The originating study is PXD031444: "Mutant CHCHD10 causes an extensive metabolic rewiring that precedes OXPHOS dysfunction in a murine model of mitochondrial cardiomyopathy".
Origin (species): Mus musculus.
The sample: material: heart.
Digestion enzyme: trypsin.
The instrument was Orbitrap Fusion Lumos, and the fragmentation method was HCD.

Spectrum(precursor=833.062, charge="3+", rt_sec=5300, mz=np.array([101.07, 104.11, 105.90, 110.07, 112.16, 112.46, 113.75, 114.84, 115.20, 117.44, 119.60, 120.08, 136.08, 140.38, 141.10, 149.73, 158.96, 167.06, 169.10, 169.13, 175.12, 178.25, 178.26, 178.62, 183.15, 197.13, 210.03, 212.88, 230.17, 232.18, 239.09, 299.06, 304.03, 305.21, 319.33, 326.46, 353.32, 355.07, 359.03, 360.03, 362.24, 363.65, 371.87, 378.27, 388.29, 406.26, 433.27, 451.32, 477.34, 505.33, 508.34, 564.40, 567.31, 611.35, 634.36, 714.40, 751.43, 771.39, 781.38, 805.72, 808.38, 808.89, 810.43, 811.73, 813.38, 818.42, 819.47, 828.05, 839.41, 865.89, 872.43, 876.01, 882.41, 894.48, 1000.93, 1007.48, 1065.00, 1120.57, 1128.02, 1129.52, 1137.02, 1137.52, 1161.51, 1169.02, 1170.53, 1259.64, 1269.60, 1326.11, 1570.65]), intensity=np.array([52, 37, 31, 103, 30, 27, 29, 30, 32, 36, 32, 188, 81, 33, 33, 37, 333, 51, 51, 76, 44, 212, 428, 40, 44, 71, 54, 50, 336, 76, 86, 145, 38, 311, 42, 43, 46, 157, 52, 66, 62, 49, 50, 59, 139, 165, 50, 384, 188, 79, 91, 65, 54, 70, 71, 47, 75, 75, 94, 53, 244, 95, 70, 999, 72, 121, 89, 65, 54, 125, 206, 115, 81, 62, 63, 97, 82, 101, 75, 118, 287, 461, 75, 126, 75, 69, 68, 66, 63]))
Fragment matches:
101.07,Q immonium
120.08,F immonium
305.21,whole tag
378.27,a1
406.26,b1
451.32,y1
477.34,a2
505.33,b2
611.35,y2
808.38,y10(2+)
811.73,precursor-CH4SO(3+)
818.42,b5-CH4SO
865.89,y11(2+)
872.43,y4
882.41,b5
1269.60,y7
Interpretation: [TMTpro]-TVM[Oxidation]DDFAQFLDTC[Carbamidomethyl]C[Carbamidomethyl]K[TMTpro] plus a sodium ion in place of a proton (+21.982 Da), site not determined (prob. 0.90)